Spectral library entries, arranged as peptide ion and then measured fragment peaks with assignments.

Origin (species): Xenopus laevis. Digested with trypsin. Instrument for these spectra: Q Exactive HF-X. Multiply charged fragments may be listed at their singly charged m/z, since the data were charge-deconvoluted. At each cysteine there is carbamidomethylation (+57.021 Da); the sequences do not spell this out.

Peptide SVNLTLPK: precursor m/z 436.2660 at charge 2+
{159.113, 100} "a2"
{129.102, 79} "y1-H2O"
{120.081, 64}
{530.304, 44}
{175.119, 42}
{136.076, 42}
{244.166, 37} "y2"
{402.246, 35}
{513.278, 28}
{685.424, 27} "y6"
{102.055, 25}
{743.440, 24}
{104.053, 23}
{659.346, 22}
{311.171, 21} "int(NLT-H2O)"
{288.203, 20}
{609.335, 18}
{277.117, 17}
{100.112, 17}
{187.108, 16} "b2"
{624.310, 15}
{228.134, 14}
{147.113, 14} "y1"
{101.071, 13}
{200.139, 13}
{433.208, 12}
{641.336, 12}
{249.123, 11}
{110.072, 10}
{424.255, 9}
{790.386, 9}
{357.248, 8} "y3"
{301.645, 8}
{158.092, 8}
{234.124, 7}
{642.322, 7}
{389.252, 7}
{458.298, 7} "y4"
{242.187, 7}
{226.155, 7} "y2-H2O"
{707.350, 6}
{271.176, 6}
{130.086, 6} "y1-NH3"
{385.218, 6}
{129.066, 6}
{263.176, 6}
{329.181, 5} "int(NLT)"
{518.296, 5}
{536.253, 5}
{884.393, 5}
{130.065, 5}
{665.298, 5}
{571.381, 5} "y5"
{408.159, 4}
{260.196, 4}
{643.355, 4}
{301.151, 4} "b3"
{512.293, 4}
{365.192, 4}
{233.094, 4}
{387.202, 4}
{552.314, 4}
{115.087, 4}
{173.128, 4}
Confidence in the match: 0.99

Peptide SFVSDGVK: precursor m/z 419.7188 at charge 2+
{207.113, 100} "a2"
{604.330, 50} "y6"
{147.113, 43} "y1"
{120.081, 42} "immonium F"
{129.102, 34} "y1-H2O"
{505.261, 31} "y5"
{246.125, 28}
{235.108, 25} "b2"
{274.119, 17}
{303.203, 15} "y3"
{389.149, 15}
{130.086, 15} "y1-NH3"
{199.181, 14}
{611.266, 13}
{156.077, 12}
{359.156, 12} "int(VSDG)"
{110.072, 11}
{102.055, 10}
{275.208, 10}
{149.023, 9}
{133.043, 9}
{262.139, 8}
{136.076, 8}
{162.092, 8}
{229.101, 8}
{491.282, 7}
{197.129, 6}
{721.371, 6}
{425.203, 6}
{620.326, 5}
{331.161, 5}
{244.129, 5} "y5-H2O(2+)"
{430.230, 5}
{226.119, 5}
{333.192, 4}
{187.087, 4}
{260.088, 4} "int(SDG)"
{219.149, 4}
{586.319, 4} "y6-H2O"
{632.328, 4}
{175.119, 4}
{185.092, 3}
{319.140, 3}
{343.209, 3}
{724.353, 3}
{132.081, 3}
{213.409, 3}
{458.226, 3}
{213.087, 3}
{602.315, 2}
{246.181, 2} "y2"
{751.401, 2} "y7"
{540.228, 2}
{129.066, 2}
{116.017, 2}
{129.594, 2}
{138.108, 2}
{390.234, 2}
{161.038, 2}
{372.119, 2}
{167.082, 2}
{244.112, 2}
{155.118, 2}
{341.145, 2}
Confidence in the match: 0.99

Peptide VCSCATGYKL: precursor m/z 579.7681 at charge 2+
{129.102, 100}
{260.197, 37} "y2"
{136.076, 37} "immonium Y"
{899.428, 34} "y8"
{956.508, 29}
{227.103, 28}
{240.134, 28}
{199.108, 27}
{881.410, 24} "y8-H2O"
{117.102, 22}
{213.397, 19}
{1624.816, 16}
{132.102, 14} "y1"
{133.043, 13} "immonium C(cam)"
{147.112, 13}
{260.105, 12} "b2"
{1398.717, 12}
{1511.729, 12}
{249.159, 12}
{843.419, 12}
{110.071, 11}
{101.071, 10}
{130.086, 9}
{541.223, 9}
{232.111, 9} "a2"
{143.118, 9}
{764.383, 9}
{210.148, 9}
{244.166, 8}
{301.629, 8}
{730.407, 8}
{480.280, 8} "y4"
{258.145, 8}
{1059.462, 8} "y9"
{412.181, 7}
{812.397, 7} "y7"
{369.175, 7}
{504.581, 7}
{167.055, 7}
{478.756, 7}
{329.182, 7}
{747.365, 7}
{669.321, 7}
{243.079, 7}
{173.092, 6}
{227.175, 6}
{114.091, 6} "y1-H2O"
{199.180, 6}
{297.119, 6}
{186.086, 6}
{659.371, 5}
{169.097, 5}
{175.118, 5}
{200.102, 5}
{652.362, 5} "y6"
{880.406, 5}
{315.130, 5}
{939.483, 5}
{243.170, 5} "y2-NH3"
{643.325, 4}
{241.081, 4}
{307.143, 4}
{617.329, 4}
{301.650, 4}
Confidence in the match: 0.99

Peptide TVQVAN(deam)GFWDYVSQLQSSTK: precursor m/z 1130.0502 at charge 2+
{329.182, 100} "b3"
{138.055, 54}
{878.456, 43} "y8"
{953.309, 41}
{1831.848, 38} "y16"
{173.128, 35} "a2"
{204.086, 34}
{101.071, 33} "immonium Q"
{168.065, 32}
{952.261, 32}
{1140.590, 32} "y10"
{274.092, 32}
{935.299, 29}
{934.252, 29}
{1255.614, 28} "y11"
{301.645, 27}
{1760.826, 27} "y15"
{228.134, 26} "int(VQ)"
{1441.697, 25} "y12"
{366.139, 25}
{663.368, 23} "y6"
{1761.807, 19}
{471.184, 19}
{916.246, 18}
{201.123, 18} "b2"
{422.224, 17} "y4"
{970.273, 17}
{550.282, 13} "y5"
{200.139, 13} "int(VQ-CO)"
{428.250, 13} "b4"
{977.530, 12} "y9"
{413.182, 12}
{186.076, 11}
{1645.787, 11} "y14"
{167.034, 10}
{1930.922, 10} "y17"
{299.172, 10} "int(QVA)"
{126.055, 10}
{469.168, 9}
{791.426, 9} "y7"
{1021.480, 8} "y18-NH3(2+)"
{311.171, 8} "b3-H2O"
{917.282, 8}
{451.197, 6}
{1646.768, 6}
{292.102, 6}
{335.192, 5} "y3"
{1588.755, 5} "y13"
{248.161, 5} "y2"
{915.284, 5}
{951.299, 5}
{1165.545, 4}
{355.199, 4}
{692.264, 4}
{481.276, 4} "b5-H2O"
{197.045, 4}
{298.141, 4}
{1761.051, 4}
{1743.819, 4}
{533.257, 4} "y5-NH3"
{933.287, 4}
{721.342, 4}
{271.023, 4}
{509.060, 3}
Confidence in the match: 0.98

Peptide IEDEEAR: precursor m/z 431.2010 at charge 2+
{861.524, 100}
{652.451, 38}
{698.455, 32}
{619.269, 23} "y5"
{748.310, 22} "y6"
{581.377, 10}
{215.139, 10} "a2"
{680.445, 8}
{607.392, 8}
{208.953, 8}
{182.081, 7}
{515.330, 7}
{816.462, 7}
{361.026, 6}
{246.156, 6} "y2"
{504.242, 6} "y4"
{705.394, 6}
{136.076, 5}
{175.119, 4} "y1"
{254.151, 4}
{730.298, 4} "y6-H2O"
{599.389, 4}
{210.950, 4}
{129.102, 4}
{165.055, 3}
{213.979, 3}
{635.386, 3}
{375.198, 3} "y3"
{344.976, 3}
{536.321, 3}
{243.134, 3} "b2"
{285.135, 3}
{382.245, 2}
{435.224, 2}
{427.303, 2}
{653.398, 2}
{302.020, 2}
{102.055, 2} "immonium E"
{422.750, 2}
{110.072, 2}
{147.113, 2}
{133.043, 1}
{408.261, 1}
{294.182, 1}
{245.077, 1}
{257.140, 1}
{359.027, 1}
{301.632, 1}
{374.120, 1} "int(EDE)"
{346.009, 1}
{320.919, 1}
{101.071, 1}
{129.066, 1}
{277.195, 1}
{591.351, 1}
Confidence in the match: 0.99

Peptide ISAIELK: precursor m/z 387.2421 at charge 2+
{660.393, 100} "y6"
{147.113, 42} "y1"
{129.102, 40} "y1-H2O"
{260.196, 37} "y2"
{573.360, 34} "y5"
{120.081, 27}
{173.128, 27} "a2"
{401.203, 22} "int(SAIE)"
{294.124, 22}
{371.228, 18} "y3-H2O"
{377.220, 17}
{370.674, 16}
{136.076, 16}
{175.119, 15}
{214.645, 13}
{130.086, 13} "y1-NH3"
{201.124, 13} "b2"
{272.159, 13} "b3"
{314.170, 13} "int(AIE)"
{563.300, 11}
{389.239, 10} "y3"
{330.680, 9}
{195.076, 9}
{502.324, 9} "y4"
{185.129, 8} "int(AI)"
{244.165, 8} "a3"
{301.643, 7}
{246.181, 7}
{349.668, 7}
{424.267, 7}
{243.134, 6} "int(IE)"
{383.191, 6}
{415.180, 6}
{322.118, 6}
{531.289, 6}
{183.113, 5} "b2-H2O"
{254.149, 5} "b3-H2O"
{110.071, 5}
{159.076, 5} "int(SA)"
{197.129, 5}
{159.092, 5}
{284.140, 5}
{130.065, 5}
{157.133, 5} "int(AI-CO)"
{170.060, 5}
{528.291, 4}
{131.081, 4} "int(SA-CO)"
{215.140, 3} "int(IE-CO)"
{203.121, 3}
{514.286, 3} "b5"
{459.266, 3}
{199.180, 2}
{115.087, 2}
{196.145, 2}
{601.327, 2}
{171.364, 2}
{171.076, 2}
{180.955, 2}
{486.289, 2} "a5"
{505.791, 2}
{219.149, 2}
{242.186, 2} "y2-H2O"
{214.154, 2}
{171.149, 2}
Confidence in the match: 0.99